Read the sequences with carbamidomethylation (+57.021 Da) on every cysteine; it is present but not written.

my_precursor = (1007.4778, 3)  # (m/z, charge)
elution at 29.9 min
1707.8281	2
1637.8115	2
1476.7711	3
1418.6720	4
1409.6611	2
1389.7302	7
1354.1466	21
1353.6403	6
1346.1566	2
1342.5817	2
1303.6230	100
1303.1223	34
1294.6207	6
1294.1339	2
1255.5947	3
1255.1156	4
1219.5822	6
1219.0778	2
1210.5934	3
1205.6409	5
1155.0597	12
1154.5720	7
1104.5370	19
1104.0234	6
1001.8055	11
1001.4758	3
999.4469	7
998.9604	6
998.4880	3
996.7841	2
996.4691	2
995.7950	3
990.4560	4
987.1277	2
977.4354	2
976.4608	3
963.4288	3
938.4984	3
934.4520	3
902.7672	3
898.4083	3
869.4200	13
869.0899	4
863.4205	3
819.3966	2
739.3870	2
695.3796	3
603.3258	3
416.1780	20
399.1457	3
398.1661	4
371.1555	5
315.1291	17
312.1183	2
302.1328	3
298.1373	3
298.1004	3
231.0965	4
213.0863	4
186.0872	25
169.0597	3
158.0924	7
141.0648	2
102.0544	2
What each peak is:
1303.6230,y25^2+ iso1
1303.1223,y25^2+
186.0872,b2
416.1780,b4
315.1291,b3
1001.8055,precursor-17^3+
158.0924,a2
1154.5720,y22^2+
1389.7302,y13
1104.0234,y21^2+
1294.6207,y25-17^2+
1219.5822,y23^2+ iso1
1353.6403,y26^2+
1205.6409,y11
398.1661,b4-18
231.0965,internal ET
213.0863,internal ET-18
1476.7711,y14
603.3258,y11^2+
938.4984,y8
1001.4758,precursor-18^3+
298.1004,b3-17
302.1328,internal AET
298.1373,internal PAE
695.3796,y13^2+
169.0597,b2-17
902.7672,y26^3+
399.1457,b4-17
1219.0778,y23^2+
102.0544,immonium E
1409.6611,y27-17^2+
996.4691,y19-17^2+
1707.8281,y16
1294.1339,y25-18^2+
Peptide call: NAETPAETPTTAEACSPSPAVQTFSEAKK
Confidence: fairly high
Modifications: only the fixed ones | Chemical formula: C127H202N34O49S | Monoisotopic mass: 3019.4081 Da | Error: +1.2 ppm | Explained intensity: 68% | Cleavages seen: 11 of 28 | Precursor neutral mass: 3019.412 Da

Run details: Conditions of this sample: run type: standard. Method used for fragmentation: HCD. The sample consists of synthetic peptides.